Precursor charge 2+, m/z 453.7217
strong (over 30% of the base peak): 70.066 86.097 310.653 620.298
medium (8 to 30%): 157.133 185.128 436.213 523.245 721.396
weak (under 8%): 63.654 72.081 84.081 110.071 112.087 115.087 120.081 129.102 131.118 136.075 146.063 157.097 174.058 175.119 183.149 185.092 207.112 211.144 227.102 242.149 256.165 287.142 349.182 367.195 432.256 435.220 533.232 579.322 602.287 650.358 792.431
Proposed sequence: [Acetyl]-MLPSSSSR [0.99]
Chemical formula: C36H63N11O14S
Explained intensity: 77%
From protein: Uncharacterized protein NKAPD1 (NKAPD1, Q6ZUT1)
Organism: Homo sapiens
Precursor neutral mass: 905.429 Da
Residues the ladder does not order: none
Ions assigned: 86.097 is imm(L/I), 620.298 is y6+, 310.653 is y6++, 70.066 is imm(P), 523.245 is y5+, 436.213 is y4+, 175.119 is y1+, 185.092 is internal-PS, 146.063 is a1+, 367.195 is y7++, 174.058 is b1+, 287.142 is b2+, 157.097 is internal-PS-CO, 112.087 is imm(R-NH3), 211.144 is internal-LP, 602.287 is y6-H2O+, 183.149 is internal-LP-CO, 349.182 is y3+
Apparently also in the isolation window: LAAAFAVSR, 2+, precursor 453.27. Ions: 185.128 is b2+, 256.165 is b3+, 432.256 is y4+, 579.322 is y5+, 650.358 is y6+, 721.396 is y7+, 792.431 is y8+

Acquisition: The sample is from Homo sapiens. Conditions of this sample: strain: HEK293T; material: cells. Protease for the digest: trypsin. Fragmentation mode: HCD.